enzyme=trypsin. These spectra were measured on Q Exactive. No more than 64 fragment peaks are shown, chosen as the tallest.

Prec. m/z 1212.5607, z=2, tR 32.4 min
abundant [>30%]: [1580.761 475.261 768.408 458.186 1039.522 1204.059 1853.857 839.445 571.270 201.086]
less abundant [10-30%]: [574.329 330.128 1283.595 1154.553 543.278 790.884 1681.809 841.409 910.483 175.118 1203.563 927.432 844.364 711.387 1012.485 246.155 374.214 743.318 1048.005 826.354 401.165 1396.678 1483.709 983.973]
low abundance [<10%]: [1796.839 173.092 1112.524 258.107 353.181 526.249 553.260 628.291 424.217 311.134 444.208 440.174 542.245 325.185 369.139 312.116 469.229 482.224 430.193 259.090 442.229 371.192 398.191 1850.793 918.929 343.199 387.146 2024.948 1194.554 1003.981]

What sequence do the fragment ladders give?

The precursor appears at m/z 1212.5607 with charge 2+; its neutral mass is 2423.107 Da.

Stepping through the y ions from the C-terminus, beginning from water plus a proton (19.018):
y1 175.118: +156.100 = R
y2 246.155: +71.037 = A
y3 374.214: +128.059 = Q
y4 475.261: +101.047 = T
y5 574.329: +99.068 = V
y6 711.387: +137.058 = H
y7 768.408: +57.021 = G
y8 839.445: +71.037 = A
y9 910.483: +71.038 = A
y10 1039.522: +129.039 = E
y11 1154.553: +115.031 = D
y12 1283.595: +129.042 = E
y13 1396.678: +113.083 = L/I
y14 1483.709: +87.031 = S
y15 1580.761: +97.052 = P
y16 1681.809: +101.048 = T
y17 1796.839: +115.030 = D
y18 1853.857: +57.018 = G
Last y ion to whole peptide (MH+): 570.26 = a stretch of undetermined residues

The b ladder begins at 1.007 (a proton) and is read from the N-terminus:
b2 201.086: +200.079 = a mass that would fit A + E
b3 330.128: +129.042 = E
b4 401.165: +71.037 = A
b5 458.186: +57.021 = G
b6 571.270: +113.084 = L/I
b7 628.291: +57.021 = G
b8 743.318: +115.027 = D
b9 844.364: +101.046 = T
b(n) 1850.793: +1006.429 = a stretch of undetermined residues

From these steps alone: (200.079 Da)EAGLGDTPSLEDEAAGHVTQAR. L = Leu or Ile.

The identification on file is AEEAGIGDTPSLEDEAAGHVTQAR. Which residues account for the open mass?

Gap 200.079 -> AE (200.080)
The peptide's calculated mass is 2423.120 Da.

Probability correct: 90%
Peak identities:
y_15 1580.761
y_4 475.261
y_7 768.408
b_5 458.186
y_10 1039.522
precursor-17^2 1204.059
y_18 1853.857
y_8 839.445
b_6 571.270
b_2 201.086
y_5 574.329
b_3 330.128
y_12 1283.595
y_11 1154.553
a_6 543.278
y_15^2 790.884
y_16 1681.809
y_16^2 841.409
y_9 910.483
y_1 175.118
precursor-18^2 1203.563
y_18^2 927.432
b_9 844.364
y_6 711.387
y_20^2 1012.485
y_2 246.155
y_3 374.214
b_8 743.318
y_21^2 1048.005
b_9-18 826.354
b_4 401.165
y_13 1396.678
y_14 1483.709
y_19^2 983.973
y_17 1796.839
a_2 173.092
y_22^2 1112.524
int EAG 258.107
b_6-18 553.260
b_7 628.291
b_5-18 440.174
int PSLED 542.245
b_3-18 312.116
a_5 430.193
int EE 259.090
int EAGI 371.192
b_19 1850.793